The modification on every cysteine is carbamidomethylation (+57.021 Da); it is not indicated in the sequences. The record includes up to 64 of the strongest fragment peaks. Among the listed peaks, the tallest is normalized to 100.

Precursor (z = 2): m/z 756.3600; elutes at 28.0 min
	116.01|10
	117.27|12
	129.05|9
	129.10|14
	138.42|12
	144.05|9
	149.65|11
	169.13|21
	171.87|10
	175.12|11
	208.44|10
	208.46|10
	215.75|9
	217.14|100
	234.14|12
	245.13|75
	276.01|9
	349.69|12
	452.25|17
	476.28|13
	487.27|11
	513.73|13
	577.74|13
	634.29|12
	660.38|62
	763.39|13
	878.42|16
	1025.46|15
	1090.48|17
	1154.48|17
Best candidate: LMIEM(+15.99)DGTENKSK
Est. probability: 99%
Modified residues: oxidation on M5
Bond coverage: 7 of 12
Protein match: Alpha-enolase (ENO1, P06733)
Organism: Homo sapiens
Explained peaks: y1-H2O at 129.10, a2 at 217.14, y2 at 234.14, b2 at 245.13, y4 at 476.28, y10++ at 577.74, b5 at 634.29, y7 at 763.39, y8 at 878.42, y9 at 1025.46, y10 at 1154.48

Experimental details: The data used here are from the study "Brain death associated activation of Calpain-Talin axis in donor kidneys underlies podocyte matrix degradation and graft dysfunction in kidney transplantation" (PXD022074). Biological source: Homo sapiens. Recorded for this sample: run type: fraction series; material: kidney cortex biopsy, pooled; fraction: gel slice 14. Digestion of the proteins employed trypsin. The instrument in this experiment was Q Exactive HF.